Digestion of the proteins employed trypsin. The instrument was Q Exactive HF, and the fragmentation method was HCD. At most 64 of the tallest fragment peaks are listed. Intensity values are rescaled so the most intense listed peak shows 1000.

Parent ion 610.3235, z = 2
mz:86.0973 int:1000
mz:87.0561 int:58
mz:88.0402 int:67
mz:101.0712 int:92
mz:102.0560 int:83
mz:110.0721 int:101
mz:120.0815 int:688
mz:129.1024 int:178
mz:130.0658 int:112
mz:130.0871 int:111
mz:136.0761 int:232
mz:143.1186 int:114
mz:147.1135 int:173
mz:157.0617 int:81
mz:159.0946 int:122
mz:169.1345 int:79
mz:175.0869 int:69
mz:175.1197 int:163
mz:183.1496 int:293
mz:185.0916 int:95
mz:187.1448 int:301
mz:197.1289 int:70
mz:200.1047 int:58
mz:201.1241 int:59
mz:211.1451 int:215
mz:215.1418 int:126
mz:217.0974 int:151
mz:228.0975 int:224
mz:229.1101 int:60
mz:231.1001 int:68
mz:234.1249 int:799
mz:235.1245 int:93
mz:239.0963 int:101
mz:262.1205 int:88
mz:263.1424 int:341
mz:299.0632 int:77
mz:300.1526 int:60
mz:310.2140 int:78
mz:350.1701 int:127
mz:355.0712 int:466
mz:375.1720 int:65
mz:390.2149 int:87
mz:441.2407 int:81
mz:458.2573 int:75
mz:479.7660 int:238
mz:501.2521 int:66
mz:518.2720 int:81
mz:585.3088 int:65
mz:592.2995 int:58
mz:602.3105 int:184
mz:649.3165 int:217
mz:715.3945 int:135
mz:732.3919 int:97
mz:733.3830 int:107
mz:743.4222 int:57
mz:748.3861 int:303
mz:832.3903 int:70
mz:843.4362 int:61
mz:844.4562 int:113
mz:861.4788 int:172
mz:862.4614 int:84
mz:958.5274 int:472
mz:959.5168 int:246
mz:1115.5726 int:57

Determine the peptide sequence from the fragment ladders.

At charge 2+, a precursor m/z of 610.3235 gives a neutral mass of 1218.632 Da.

y series, C-terminal residue first, counted from water plus a proton (19.018):
y1 147.1135: +128.0957 = K
y3 390.2149: +243.1014 = tentatively D + Q, or E + N, or G + W, order unknown
y4 518.2720: +128.0571 = Q
y5 649.3165: +131.0445 = M
y6 748.3861: +99.0696 = V
y7 861.4788: +113.0927 = L/I
y8 958.5274: +97.0486 = P
Between the last y ion and the whole peptide (MH+): 261.11 = tentatively F + N, order unknown

Sequence with mass gaps: {261.11}PLVMQ{243.1014}K. Each L may be isoleucine.

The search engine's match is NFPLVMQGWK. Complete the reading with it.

The gap of 261.11 is NF, calculated 261.111.
The gap of 243.1014 is GW, calculated 243.101.
The whole peptide comes to 1218.622 Da, against 1218.632 measured.

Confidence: 0.99
Interpreted peaks:
imm(L/I): 86.10
a1: 87.06
imm(Q): 101.07
imm(F): 120.08
y1-H2O: 129.10
y1-NH3: 130.09
y1: 147.11
imm(W): 159.09
int PL-CO: 183.15
int PL: 211.15
a2: 234.12
b2: 262.12
int PLV: 310.21
y3: 390.21
y8²⁺: 479.77
y4-NH3: 501.25
y4: 518.27
y5: 649.32
y6: 748.39
y7-NH3: 844.46
y7: 861.48
y8: 958.53